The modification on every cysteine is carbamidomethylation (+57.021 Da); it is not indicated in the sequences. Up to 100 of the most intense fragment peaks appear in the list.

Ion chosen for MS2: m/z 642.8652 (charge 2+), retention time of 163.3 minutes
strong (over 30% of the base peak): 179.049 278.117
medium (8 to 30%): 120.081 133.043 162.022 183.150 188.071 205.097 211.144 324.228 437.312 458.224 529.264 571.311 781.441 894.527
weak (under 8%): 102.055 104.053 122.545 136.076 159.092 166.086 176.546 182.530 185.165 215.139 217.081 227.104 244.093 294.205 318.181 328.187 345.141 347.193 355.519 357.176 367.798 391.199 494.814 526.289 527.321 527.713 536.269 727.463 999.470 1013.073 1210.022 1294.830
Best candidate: LTDQLPLIIVC (confidence 0.99)
Monoisotopic mass: 1283.7159 Da
Precursor error: -0.0 ppm
Matched intensity: 66%
Precursor neutral mass: 1283.716 Da
Cleavage: one end was not made by the enzyme
Fragment assignments: 133.043 is C(cam) immonium; 179.049 is y1; 183.150 is int LP-CO; 211.144 is int LP; 215.139 is b2; 217.081 is int TD; 244.093 is int DQ; 278.117 is y2; 324.228 is int LPL; 345.141 is int TDQ; 357.176 is int DQL; 391.199 is y3; 437.312 is int LPLI; 458.224 is b4; 571.311 is b5; 781.441 is b7; 894.527 is b8

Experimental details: Species of origin: Homo sapiens. Recorded for this sample: material: brain microvessels; extract: tryptic peptides (FASP). Peptides were produced with trypsin as the protease. The fragmentation method was HCD, and the measurements were made on Q Exactive HF.